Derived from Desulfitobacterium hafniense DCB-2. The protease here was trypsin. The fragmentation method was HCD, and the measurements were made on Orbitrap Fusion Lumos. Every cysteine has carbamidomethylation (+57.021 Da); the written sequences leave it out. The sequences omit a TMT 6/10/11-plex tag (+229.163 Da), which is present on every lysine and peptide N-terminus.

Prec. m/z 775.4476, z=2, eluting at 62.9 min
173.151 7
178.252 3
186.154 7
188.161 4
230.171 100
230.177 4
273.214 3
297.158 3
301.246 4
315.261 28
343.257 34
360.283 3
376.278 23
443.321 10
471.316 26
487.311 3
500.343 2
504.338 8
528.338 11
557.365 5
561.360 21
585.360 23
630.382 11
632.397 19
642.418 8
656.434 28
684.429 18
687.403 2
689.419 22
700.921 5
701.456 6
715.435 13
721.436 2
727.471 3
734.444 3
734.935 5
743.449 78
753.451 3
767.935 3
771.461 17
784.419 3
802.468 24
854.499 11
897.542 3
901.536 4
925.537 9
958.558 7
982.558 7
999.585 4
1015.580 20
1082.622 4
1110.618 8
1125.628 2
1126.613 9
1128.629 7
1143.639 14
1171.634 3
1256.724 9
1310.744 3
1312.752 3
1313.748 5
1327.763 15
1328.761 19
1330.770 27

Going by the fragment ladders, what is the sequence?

The precursor's neutral mass is 1548.881 Da, given m/z 775.4476 and charge 2+.

y ladder from the C-terminus, baseline water + proton = 19.018:
y1 376.278: +357.260 = K(+229.16)
y2 504.338: +128.060 = Q
y3 561.360: +57.022 = G
y4 632.397: +71.037 = A
Mass difference, last y ion to MH+: 917.49 = an open gap

b ladder, read from the N-terminal end, beginning with a proton (1.007):
b1 343.257: +342.250 = L/I with the terminal +229.16
b2 471.316: +128.059 = Q
b3 528.338: +57.022 = G
b4 585.360: +57.022 = G
b5 684.429: +99.069 = V
b6 771.461: +87.032 = S

Joining the ladders at b 771.461 and y 632.397: 147.04 = M(+15.99)

Match = LQGGVSM(+15.99)AGQK, mass (calc.) = 1548.870 Da. These steps cannot tell L from I.

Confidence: firm, 99%
Matched peaks: tag ion (230.171); prec-CH4SO^2 (743.449); b1 (343.257); a1 (315.261); a5 (656.434); b2 (471.316); y6-CH4SO (802.468); y1 (376.278); b4 (585.360); y3 (561.360); y9-CH4SO (1015.580); y4 (632.397); b5 (684.429); b6 (771.461); y10-CH4SO (1143.639); y5-CH4SO (715.435); b7-CH4SO (854.499); b3 (528.338); a2 (443.321); b8-CH4SO (925.537); y2 (504.338); b10-CH4SO (1110.618); y8-CH4SO (958.558); b9-CH4SO (982.558); a4 (557.365); y7-CH4SO (901.536); y2-NH3 (487.311); b6-H2O (753.451); a3 (500.343)